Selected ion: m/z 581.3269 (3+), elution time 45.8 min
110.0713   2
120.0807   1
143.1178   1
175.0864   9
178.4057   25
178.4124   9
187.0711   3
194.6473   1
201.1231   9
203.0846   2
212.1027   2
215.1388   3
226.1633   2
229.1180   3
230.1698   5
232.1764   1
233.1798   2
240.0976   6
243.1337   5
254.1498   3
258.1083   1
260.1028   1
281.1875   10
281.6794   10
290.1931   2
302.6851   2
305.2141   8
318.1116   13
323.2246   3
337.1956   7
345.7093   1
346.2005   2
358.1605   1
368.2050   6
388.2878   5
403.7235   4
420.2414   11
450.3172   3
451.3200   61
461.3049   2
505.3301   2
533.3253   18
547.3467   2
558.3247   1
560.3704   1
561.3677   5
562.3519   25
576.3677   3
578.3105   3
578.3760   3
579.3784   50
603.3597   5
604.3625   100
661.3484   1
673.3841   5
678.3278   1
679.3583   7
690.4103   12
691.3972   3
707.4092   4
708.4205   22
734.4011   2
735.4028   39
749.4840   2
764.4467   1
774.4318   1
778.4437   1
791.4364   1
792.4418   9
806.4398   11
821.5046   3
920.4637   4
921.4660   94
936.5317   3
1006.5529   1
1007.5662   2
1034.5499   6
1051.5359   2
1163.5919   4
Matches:
1) (+304.21)-DLAMADLEQK(+304.21)	99%
Modifications: a TMTpro tag on the N-terminus and a TMTpro tag on K10
Elemental formula: C63[13C]14H130N14[15N]4O24S
Calculated mass: 1740.9577 Da
Mass error: +0.7 ppm
Matched intensity: 78%
Backbone bonds with an ion: 9 of 9
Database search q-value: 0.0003
Organism: Homo sapiens
Observed mass: 1740.959 Da
Residues the ladder does not order: none
Matched peaks: internal-AD (187.0711), internal-DL-CO (201.1231), internal-AM (203.0846), internal-LE-CO (215.1388), y1^2 (226.1633), internal-DL (229.1180), internal-EQ-H2O (240.0976), internal-LE (243.1337), internal-EQ (258.1083), y2-NH3^2 (281.6794), y2^2 (290.1931), intact tag (305.2141), internal-MAD (318.1116), y3-H2O^2 (345.7093), y3-NH3^2 (346.2005), internal-DLE (358.1605), b1 (420.2414), y1 (451.3200), a2 (505.3301), b2 (533.3253), y2-H2O (561.3677), y2-NH3 (562.3519), a3 (576.3677), y2 (579.3784), b3 (604.3625), y3-H2O (690.4103), y3-NH3 (691.3972), a4 (707.4092), y3 (708.4205), b4 (735.4028), a5 (778.4437), b5 (806.4398), y4 (821.5046), b6 (921.4660), y5 (936.5317), a7 (1006.5529), y6 (1007.5662), b7 (1034.5499), b8 (1163.5919)

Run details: Sample from Homo sapiens. Experimental condition: strain: HCT116; material: cell lysate; extract: soluble fraction after 48-58 °C heat gradient; multiplexed treatments: water control, O-acetyl-ADP-ribose, ADP-ribose, nicotinamide, NAD, AMP (1 mM each). The sample was digested using trypsin. Precursors were fragmented using HCD; instrument: Orbitrap Fusion Lumos.